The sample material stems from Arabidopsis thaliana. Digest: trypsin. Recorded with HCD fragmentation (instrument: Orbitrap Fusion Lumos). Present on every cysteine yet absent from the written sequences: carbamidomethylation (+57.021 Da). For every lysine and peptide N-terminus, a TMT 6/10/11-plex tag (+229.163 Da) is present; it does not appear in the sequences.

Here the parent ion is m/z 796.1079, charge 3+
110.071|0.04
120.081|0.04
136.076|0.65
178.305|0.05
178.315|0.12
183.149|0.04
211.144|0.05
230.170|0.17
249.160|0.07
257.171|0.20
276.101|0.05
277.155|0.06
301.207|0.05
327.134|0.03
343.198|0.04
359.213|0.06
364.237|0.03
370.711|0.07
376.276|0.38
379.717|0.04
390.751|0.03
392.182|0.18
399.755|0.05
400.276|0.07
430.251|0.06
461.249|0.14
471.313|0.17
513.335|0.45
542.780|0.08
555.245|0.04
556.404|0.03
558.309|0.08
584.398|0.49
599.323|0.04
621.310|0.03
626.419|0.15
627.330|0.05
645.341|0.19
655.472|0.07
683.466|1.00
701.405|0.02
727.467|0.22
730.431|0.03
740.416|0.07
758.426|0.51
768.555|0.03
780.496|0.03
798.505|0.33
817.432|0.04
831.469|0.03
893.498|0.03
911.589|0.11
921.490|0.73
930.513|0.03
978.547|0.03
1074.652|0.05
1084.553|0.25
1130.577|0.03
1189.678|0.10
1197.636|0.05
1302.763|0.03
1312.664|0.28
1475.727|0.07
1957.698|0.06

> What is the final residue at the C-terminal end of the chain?
Lysine, K.

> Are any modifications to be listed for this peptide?
No.

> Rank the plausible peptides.
EAGASLYYIDYIATLHK, 99%

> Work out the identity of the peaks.
110.071 immonium H
136.076 immonium Y
230.170 cleaved tag
249.160 int LY-CO
257.171 y2^2
277.155 int LY
327.134 int YY
359.213 b1
364.237 y4^2
376.276 y1
390.751 y5-H2O^2
392.182 int YID
399.755 y5^2
430.251 b2
513.335 y2
555.245 int YYID
558.309 b4
626.419 y3
627.330 b5-H2O
645.341 b5
727.467 y4
730.431 a6
740.416 b6-H2O
758.426 b6
780.496 y5-H2O
798.505 y5
893.498 a7
911.589 y6
921.490 b7
1074.652 y7
1084.553 b8
1189.678 y8
1197.636 b9
1302.763 y9
1312.664 b10
1475.727 b11

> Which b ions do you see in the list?
b1, b2, b4, b5, b6, b7, b8, b9, b10 and b11.

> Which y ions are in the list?
y1, y2, y3, y4, y5, y6, y7, y8 and y9.

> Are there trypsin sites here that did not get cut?
There are none.